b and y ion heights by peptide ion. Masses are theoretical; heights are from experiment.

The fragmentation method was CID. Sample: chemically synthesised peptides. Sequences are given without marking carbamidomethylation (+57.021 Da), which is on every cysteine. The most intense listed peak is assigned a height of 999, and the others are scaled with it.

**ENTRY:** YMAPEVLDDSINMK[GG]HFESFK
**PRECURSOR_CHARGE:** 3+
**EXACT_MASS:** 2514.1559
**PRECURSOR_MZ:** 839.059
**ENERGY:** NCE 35
No.,ProductMz,norm. int.,assignment
1,295.111,110,b2
2,366.148,80,b3
3,381.213,10,y3
4,397.695,10,y6 2+
5,510.256,10,y4
6,592.244,10,b5
7,641.306,10,y9 2+
8,657.324,10,y5
9,691.312,20,b6
10,697.848,10,y10 2+
11,741.364,350,y11 2+
12,794.383,30,y6
13,798.877,40,y12 2+
14,804.396,30,b7
15,856.391,70,y13 2+
16,912.933,120,y14 2+
17,919.423,10,b8
18,962.467,90,y15 2+
19,1003.461,10,b16 2+
20,1026.988,60,y16 2+
21,1034.450,20,b9
22,1067.982,20,b17 2+
23,1075.515,569,y17 2+
24,1111.498,999,b18 2+
25,1176.554,50,y19 2+
26,1185.032,20,b19 2+
//

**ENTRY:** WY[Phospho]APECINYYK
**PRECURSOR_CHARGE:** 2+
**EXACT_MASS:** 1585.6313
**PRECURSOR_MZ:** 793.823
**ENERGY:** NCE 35
No.,ProductMz,norm. int.,assignment
1,310.176,50,y2
2,430.116,460,b2
3,430.702,50,y6 2+
4,473.239,70,y3
5,501.153,430,b3
6,543.750,30,y8 2+
7,579.268,60,y9 2+
8,587.282,180,y4
9,700.366,90,y5
10,727.249,90,b5
11,860.397,150,y6
12,887.279,30,b6
13,989.440,40,y7
14,1000.363,80,b7
15,1086.492,999,y8
16,1114.406,40,b8
17,1157.530,889,y9
18,1277.470,50,b9
19,1400.559,70,y10
20,1440.533,30,b10
//

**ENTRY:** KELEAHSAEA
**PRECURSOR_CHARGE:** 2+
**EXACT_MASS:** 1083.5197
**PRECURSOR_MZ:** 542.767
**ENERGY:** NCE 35
No.,ProductMz,norm. int.,assignment
1,219.098,30,y2
2,258.145,20,b2
3,290.135,10,y3
4,354.687,30,b6 2+
5,371.229,20,b3
6,377.167,20,y4
7,398.203,40,b7 2+
8,433.722,100,b8 2+
9,498.243,999,b9 2+
10,500.271,60,b4
11,514.226,80,y5
12,571.309,50,b5
13,585.263,80,y6
14,708.367,160,b6
15,714.305,30,y7
16,795.400,50,b7
17,827.389,80,y8
18,866.437,120,b8
19,956.432,130,y9
//

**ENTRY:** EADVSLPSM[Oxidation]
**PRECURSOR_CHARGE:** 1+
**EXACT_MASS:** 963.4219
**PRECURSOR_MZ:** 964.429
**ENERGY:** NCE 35
No.,ProductMz,norm. int.,assignment
1,350.138,999,y3
2,463.222,120,y4
3,550.254,80,y5
4,615.298,320,b6
5,649.323,20,y6
6,712.351,20,b7
7,764.349,20,y7
8,799.383,70,b8
//

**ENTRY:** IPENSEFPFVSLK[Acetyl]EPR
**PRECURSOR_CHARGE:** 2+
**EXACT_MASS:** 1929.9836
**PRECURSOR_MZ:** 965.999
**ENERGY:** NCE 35
No.,ProductMz,norm. int.,assignment
1,272.172,20,y2
2,340.187,10,b3
3,401.214,40,y3
4,454.230,20,b4
5,541.262,30,b5
6,557.816,20,y9 2+
7,571.320,70,y4
8,631.351,10,y10 2+
9,670.304,70,b6
10,684.404,90,y5
11,771.436,470,y6
12,817.373,120,b7
13,870.504,80,y7
14,909.457,290,y15 2+
15,1017.573,40,y8
16,1061.494,20,b9
17,1114.625,999,y9
18,1160.562,110,b10
19,1247.594,20,b11
20,1261.694,350,y10
21,1360.678,10,b12
22,1390.737,80,y11
23,1477.769,60,y12
24,1530.784,30,b13
25,1591.812,40,y13
26,1659.826,40,b14
27,1720.854,20,y14
//

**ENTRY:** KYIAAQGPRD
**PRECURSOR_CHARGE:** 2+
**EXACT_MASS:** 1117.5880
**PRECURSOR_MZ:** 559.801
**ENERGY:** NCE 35
No.,ProductMz,norm. int.,assignment
1,274.166,30,b5 2+
2,290.146,40,y2
3,292.166,140,b2
4,357.680,20,y7 2+
5,387.199,190,y3
6,405.250,180,b3
7,415.232,30,b8 2+
8,444.220,400,y4
9,476.287,180,b4
10,493.283,639,b9 2+
11,495.754,190,y9 2+
12,547.324,210,b5
13,572.279,190,y5
14,643.316,330,y6
15,675.382,140,b6
16,714.353,849,y7
17,732.404,50,b7
18,827.437,999,y8
19,829.457,20,b8
20,990.500,769,y9
//

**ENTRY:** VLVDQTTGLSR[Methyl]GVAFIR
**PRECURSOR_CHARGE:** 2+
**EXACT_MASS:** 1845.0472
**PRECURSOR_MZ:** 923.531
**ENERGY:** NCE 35
No.,ProductMz,norm. int.,assignment
1,427.255,10,b4
2,435.271,20,y3
3,506.309,40,y4
4,545.330,20,y10 2+
5,595.854,10,y11 2+
6,605.377,20,y5
7,621.346,10,b12 2+
8,646.378,20,y12 2+
9,662.398,150,y6
10,706.399,10,b14 2+
11,710.407,999,y13 2+
12,767.920,30,y14 2+
13,779.933,20,b15 2+
14,817.455,20,y15 2+
15,832.515,10,y7
16,836.475,10,b16 2+
17,873.997,30,y16 2+
18,1184.663,90,b11
19,1291.748,10,y12
20,1340.753,30,b13
21,1411.790,30,b14
22,1558.859,20,b15
23,1671.943,110,b16
//

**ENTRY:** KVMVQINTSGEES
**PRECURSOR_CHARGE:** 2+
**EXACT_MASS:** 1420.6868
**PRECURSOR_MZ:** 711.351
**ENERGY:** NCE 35
No.,ProductMz,norm. int.,assignment
1,235.092,20,y2
2,359.211,30,b3
3,421.157,20,y4
4,458.280,110,b4
5,508.189,60,y5
6,529.787,20,b10 2+
7,586.338,80,b5
8,594.308,90,b11 2+
9,609.236,140,y6
10,658.829,999,b12 2+
11,699.422,240,b6
12,723.279,110,y7
13,813.465,70,b7
14,836.363,80,y8
15,914.513,90,b8
16,964.422,130,y9
17,1001.545,80,b9
18,1058.566,30,b10
19,1063.490,40,y10
20,1187.609,140,b11
21,1194.531,20,y11
22,1293.599,30,y12
//

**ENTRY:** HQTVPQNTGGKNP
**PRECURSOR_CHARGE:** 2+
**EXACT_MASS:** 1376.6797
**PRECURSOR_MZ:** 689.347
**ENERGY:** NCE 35
No.,ProductMz,norm. int.,assignment
1,230.114,20,y2
2,266.125,80,b2
3,287.153,10,y6 2+
4,344.175,50,y7 2+
5,367.172,30,b3
6,403.201,20,b7 2+
7,415.230,20,y4
8,456.730,30,y9 2+
9,466.241,370,b4
10,472.251,40,y5
11,556.788,10,y11 2+
12,563.294,30,b5
13,573.299,40,y6
14,574.794,110,b11 2+
15,620.818,80,y12 2+
16,631.815,999,b12 2+
17,815.401,20,y8
18,906.443,50,b8
19,912.453,509,y9
20,963.464,20,b9
21,1011.522,40,y10
22,1020.486,90,b10
23,1112.569,90,y11
24,1148.581,170,b11
25,1240.628,20,y12
//

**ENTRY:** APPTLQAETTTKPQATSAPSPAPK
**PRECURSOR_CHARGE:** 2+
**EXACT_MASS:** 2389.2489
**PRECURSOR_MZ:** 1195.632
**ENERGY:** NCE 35
No.,ProductMz,norm. int.,assignment
1,412.255,20,y4
2,480.282,20,b5
3,596.340,150,y6
4,608.340,90,b6
5,667.377,40,y7
6,668.859,10,b13 2+
7,679.377,50,b7
8,732.888,20,b14 2+
9,741.402,10,y15 2+
10,754.409,40,y8
11,791.925,20,y16 2+
12,808.420,120,b8
13,855.457,80,y9
14,856.447,30,y17 2+
15,891.965,80,y18 2+
16,897.965,20,b18 2+
17,909.468,60,b9
18,926.494,80,y10
19,946.492,10,b19 2+
20,955.995,40,y19 2+
21,1010.515,60,b10
22,1012.537,70,y20 2+
23,1074.053,30,b22 2+
24,1111.563,200,b11
25,1122.579,20,b23 2+
26,1151.605,999,y12
27,1160.113,210,y23 2+
28,1239.658,200,b12
29,1279.700,180,y13
30,1380.748,130,y14
31,1464.769,30,b14
32,1481.796,110,y15
33,1535.806,40,b15
34,1582.844,140,y16
35,1636.854,30,b16
36,1711.886,90,y17
37,1723.886,40,b17
38,1782.923,100,y18
39,1794.923,120,b18
40,1910.982,40,y19
41,1979.008,30,b20
//

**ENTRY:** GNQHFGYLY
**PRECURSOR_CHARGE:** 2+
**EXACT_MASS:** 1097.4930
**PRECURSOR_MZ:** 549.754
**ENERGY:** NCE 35
No.,ProductMz,norm. int.,assignment
1,182.081,300,y1
2,295.165,180,y2
3,437.189,140,b4
4,458.229,40,y3
5,459.217,460,b8 2+
6,464.222,10,y7 2+
7,515.250,20,y4
8,521.243,70,y8 2+
9,584.258,30,b5
10,641.279,40,b6
11,662.318,30,y5
12,799.377,20,y6
13,804.342,290,b7
14,917.426,999,b8
15,927.436,10,y7
//

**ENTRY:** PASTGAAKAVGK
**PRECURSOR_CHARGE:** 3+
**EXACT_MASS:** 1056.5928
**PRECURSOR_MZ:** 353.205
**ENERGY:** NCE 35
No.,ProductMz,norm. int.,assignment
1,147.113,29,y1
2,169.097,118,b2
3,204.134,44,y2
4,251.671,29,y5 2+
5,287.190,59,y6 2+
6,303.203,44,y3
7,322.708,29,y7 2+
8,342.687,44,b8 2+
9,374.240,147,y4
10,378.206,44,b9 2+
11,401.743,103,y9 2+
12,414.198,29,b5
13,427.740,59,b10 2+
14,445.259,970,y10 2+
15,456.251,29,b11 2+
16,480.777,999,y11 2+
17,485.235,73,b6
18,502.335,73,y5
19,556.273,29,b7
20,573.372,73,y6
21,701.430,44,y8
//

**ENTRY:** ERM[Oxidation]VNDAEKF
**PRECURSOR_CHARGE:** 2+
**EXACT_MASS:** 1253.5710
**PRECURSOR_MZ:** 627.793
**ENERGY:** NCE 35
No.,ProductMz,norm. int.,assignment
1,286.151,21,b2
2,294.181,242,y2
3,381.166,11,b6 2+
4,416.685,63,b7 2+
5,423.224,53,y3
6,433.186,32,b3
7,481.206,42,b8 2+
8,494.261,337,y4
9,532.255,74,b4
10,545.253,137,b9 2+
11,563.271,400,y9 2+
12,609.288,252,y5
13,646.298,74,b5
14,723.331,32,y6
15,761.325,421,b6
16,832.362,315,b7
17,961.404,999,b8
18,969.435,21,y8
19,1089.499,42,b9
//

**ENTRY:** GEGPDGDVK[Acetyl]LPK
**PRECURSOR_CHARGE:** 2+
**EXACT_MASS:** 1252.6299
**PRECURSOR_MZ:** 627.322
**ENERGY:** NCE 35
No.,ProductMz,norm. int.,assignment
1,244.166,240,y2
2,357.250,100,y3
3,456.173,80,b5
4,457.253,20,y8 2+
5,505.779,320,y9 2+
6,527.355,110,y4
7,534.290,999,y10 2+
8,598.812,40,y11 2+
9,727.289,40,b8
10,741.451,50,y6
11,798.472,220,y7
12,897.395,80,b9
13,913.499,40,y8
14,1010.552,350,y9
15,1067.573,60,y10
16,1107.532,10,b11
//